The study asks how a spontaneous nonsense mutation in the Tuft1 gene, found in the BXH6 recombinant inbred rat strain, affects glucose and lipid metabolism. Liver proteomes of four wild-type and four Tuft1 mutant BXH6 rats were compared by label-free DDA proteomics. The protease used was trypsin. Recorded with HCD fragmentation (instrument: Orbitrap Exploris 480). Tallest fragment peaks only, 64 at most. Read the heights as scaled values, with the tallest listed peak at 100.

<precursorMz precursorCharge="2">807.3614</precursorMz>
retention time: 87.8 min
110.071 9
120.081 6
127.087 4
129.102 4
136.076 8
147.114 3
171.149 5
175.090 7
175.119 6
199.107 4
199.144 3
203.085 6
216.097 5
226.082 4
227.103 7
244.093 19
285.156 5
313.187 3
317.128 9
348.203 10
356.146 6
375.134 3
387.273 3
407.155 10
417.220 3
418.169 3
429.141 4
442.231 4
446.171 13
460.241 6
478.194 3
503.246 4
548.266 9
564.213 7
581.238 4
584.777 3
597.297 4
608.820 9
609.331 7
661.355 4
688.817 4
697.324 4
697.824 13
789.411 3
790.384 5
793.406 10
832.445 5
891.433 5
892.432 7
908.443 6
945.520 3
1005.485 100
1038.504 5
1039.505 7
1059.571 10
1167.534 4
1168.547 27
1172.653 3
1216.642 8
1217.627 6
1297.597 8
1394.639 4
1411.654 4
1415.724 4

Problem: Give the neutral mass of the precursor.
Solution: Subtract 1.00728 from the m/z and multiply the result by 2: 1612.708 Da.

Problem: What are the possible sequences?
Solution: AMNEYPDSC(+45.99)AVLVR
Probability correct: 0.99
Other possibilities: none in contention

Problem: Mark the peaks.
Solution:
136.076: immonium Y
175.090: a2
175.119: y1
203.085: b2
216.097: int(NE-CO)
226.082: int(NE-H2O)
244.093: int(NE)
317.128: b3
375.134: int(MNE)
387.273: y3
407.155: int(NEY)
429.141: b4-NH3
446.171: b4
503.246: y9++
584.777: y10++
793.406: y7
1005.485: y9
1168.547: y10
1297.597: y11

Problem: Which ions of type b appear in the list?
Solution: b2, b3 and b4.

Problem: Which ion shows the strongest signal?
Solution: m/z 1005.485: y9, the last 9 residues (PDSCAVLVR), charge 1+.

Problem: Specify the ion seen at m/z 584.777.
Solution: The ion observed at m/z 584.777 is y10++. It represents the last 10 residues (YPDSCAVLVR), charge 2+.